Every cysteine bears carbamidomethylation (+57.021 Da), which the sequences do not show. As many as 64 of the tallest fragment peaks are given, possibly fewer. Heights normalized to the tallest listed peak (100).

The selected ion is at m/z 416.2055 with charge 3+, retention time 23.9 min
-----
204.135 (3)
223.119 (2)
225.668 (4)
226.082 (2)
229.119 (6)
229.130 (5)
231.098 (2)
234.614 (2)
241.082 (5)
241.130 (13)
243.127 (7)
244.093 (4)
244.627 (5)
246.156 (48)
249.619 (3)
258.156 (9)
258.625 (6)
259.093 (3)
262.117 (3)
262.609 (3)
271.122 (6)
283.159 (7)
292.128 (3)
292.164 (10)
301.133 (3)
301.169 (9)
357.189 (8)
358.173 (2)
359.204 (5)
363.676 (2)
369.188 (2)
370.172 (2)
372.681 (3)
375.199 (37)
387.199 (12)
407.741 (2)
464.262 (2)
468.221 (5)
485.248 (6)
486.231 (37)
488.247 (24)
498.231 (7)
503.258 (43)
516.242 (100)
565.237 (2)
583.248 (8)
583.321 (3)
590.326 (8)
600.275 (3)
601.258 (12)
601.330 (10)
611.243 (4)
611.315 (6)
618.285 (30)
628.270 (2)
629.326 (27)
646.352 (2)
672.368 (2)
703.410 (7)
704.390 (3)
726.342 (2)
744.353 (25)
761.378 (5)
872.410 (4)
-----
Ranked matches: {"TREELDQEAR": 0.99}
Modifications: none
Formula: C49H83N17O21
Monoisotopic mass: 1245.5949 Da
Precursor error: -0.2 ppm
Explained intensity: 82%
Bonds covered: 7 of 9
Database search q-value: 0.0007
Fragment ions: 246.156 [y2]; 375.199 [y3]; 503.258 [y4]; 618.285 [y5]; 258.156 [b2]; 387.199 [b3]; 516.242 [b4]; 258.625 [b4^2+]; 629.326 [b5]; 744.353 [b6]; 372.681 [b6^2+]; 872.410 [b7]; 229.130 [y2-NH3]; 357.189 [y3-H2O]; 358.173 [y3-NH3]; 485.248 [y4-H2O]; 486.231 [y4-NH3]; 243.127 [y4-H2O^2+]; 600.275 [y5-H2O]; 601.258 [y5-NH3]; 301.133 [y5-NH3^2+]; 241.130 [b2-NH3]; 369.188 [b3-H2O]; 370.172 [b3-NH3]; 498.231 [b4-H2O]; 249.619 [b4-H2O^2+]; 611.315 [b5-H2O]; 726.342 [b6-H2O]; 363.676 [b6-H2O^2+]; 359.204 [a3]; 488.247 [a4]; 601.330 [a5]; 229.119 [internal LD]; 231.098 [internal EE-CO]; 241.082 [internal EE-H2O]; 244.093 [internal DQ]; 259.093 [internal EE]

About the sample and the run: Proteins were proteolysed with trypsin. Measured on Orbitrap Exploris 480 (HCD).